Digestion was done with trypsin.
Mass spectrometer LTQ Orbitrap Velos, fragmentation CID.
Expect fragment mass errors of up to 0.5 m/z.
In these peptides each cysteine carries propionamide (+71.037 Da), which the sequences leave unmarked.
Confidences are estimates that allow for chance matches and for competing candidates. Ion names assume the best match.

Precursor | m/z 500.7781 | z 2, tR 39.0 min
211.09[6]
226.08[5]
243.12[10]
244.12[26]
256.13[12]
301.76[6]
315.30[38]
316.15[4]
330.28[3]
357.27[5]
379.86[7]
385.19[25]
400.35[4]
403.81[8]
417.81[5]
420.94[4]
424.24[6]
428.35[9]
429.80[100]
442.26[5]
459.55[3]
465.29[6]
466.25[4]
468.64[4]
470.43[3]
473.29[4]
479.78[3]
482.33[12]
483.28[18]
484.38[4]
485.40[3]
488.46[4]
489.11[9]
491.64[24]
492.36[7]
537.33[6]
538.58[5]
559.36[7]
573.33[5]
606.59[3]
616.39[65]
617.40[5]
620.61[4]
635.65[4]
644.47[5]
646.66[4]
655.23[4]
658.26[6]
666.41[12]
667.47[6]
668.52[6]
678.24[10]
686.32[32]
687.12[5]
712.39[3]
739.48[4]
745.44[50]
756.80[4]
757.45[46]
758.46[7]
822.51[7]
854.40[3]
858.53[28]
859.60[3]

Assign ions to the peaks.
y2 at 244.12, y3 at 315.30, y4 at 428.35, y5 at 559.36, y6 at 616.39, y7 at 745.44, y8 at 858.53, y8^2 at 429.80, b3 at 256.13, b4 at 385.19, b5 at 442.26, b6 at 573.33, b7 at 686.32, b8 at 757.45, b9 at 854.40, b5-18 at 424.24, b8-18 at 739.48, a4 at 357.27, precursor-18^2 at 491.64, y6+i at 617.40, b7+i at 687.12, b8+i at 758.46, y8+i at 859.60

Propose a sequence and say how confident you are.
1) AALEGMLAPK: confident

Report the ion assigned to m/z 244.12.
The ion y2 accounts for m/z 244.12: the last 2 residues (PK), charge 1+.

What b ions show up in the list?
b3, b4, b5, b6, b7, b8 and b9.

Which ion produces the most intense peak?
m/z 429.80 is identified as y8^2, representing the last 8 residues (LEGMLAPK), charge 2+.

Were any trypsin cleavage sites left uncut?
No.